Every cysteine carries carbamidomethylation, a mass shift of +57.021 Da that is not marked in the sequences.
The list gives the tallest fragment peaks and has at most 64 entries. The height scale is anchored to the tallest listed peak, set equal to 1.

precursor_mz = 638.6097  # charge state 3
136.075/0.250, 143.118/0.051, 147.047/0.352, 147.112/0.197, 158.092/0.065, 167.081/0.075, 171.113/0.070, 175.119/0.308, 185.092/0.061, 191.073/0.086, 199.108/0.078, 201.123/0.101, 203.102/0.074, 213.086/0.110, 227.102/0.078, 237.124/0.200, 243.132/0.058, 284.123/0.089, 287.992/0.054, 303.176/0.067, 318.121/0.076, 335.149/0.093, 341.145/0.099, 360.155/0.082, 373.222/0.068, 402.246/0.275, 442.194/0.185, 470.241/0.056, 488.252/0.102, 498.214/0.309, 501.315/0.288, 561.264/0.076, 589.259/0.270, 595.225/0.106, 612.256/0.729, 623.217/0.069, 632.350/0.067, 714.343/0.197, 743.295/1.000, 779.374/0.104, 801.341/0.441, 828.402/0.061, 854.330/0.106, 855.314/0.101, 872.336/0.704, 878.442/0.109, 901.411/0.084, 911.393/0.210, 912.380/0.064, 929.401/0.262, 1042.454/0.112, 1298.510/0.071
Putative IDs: {"TPENFPDAGLEMNYCR": "99%"}
PTMs: only the fixed ones
Elemental formula: C81H120N22O28S2
Theoretical neutral mass: 1912.8084 Da
Precursor error: -0.6 ppm
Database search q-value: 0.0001
Fragment annotation:
mz,ion
175.12,y1+
335.15,y2+
498.21,y3+
612.26,y4+
743.30,y5+
872.34,y6+
199.11,b2+
442.19,b4+
589.26,b5+
801.34,b7+
929.40,b9+
158.09,y1-NH3+
318.12,y2-NH3+
595.23,y4-NH3+
854.33,y6-H2O+
855.31,y6-NH3+
911.39,b9-H2O+
912.38,b9-NH3+
171.11,a2+
561.26,a5+
185.09,int PD-CO
213.09,int PD
227.10,int PE
243.13,int LE
284.12,int PDA
341.15,int PEN
360.16,int FPD
136.08,imm(Y)

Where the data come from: Protease used: trypsin. Instrument = Q Exactive Plus.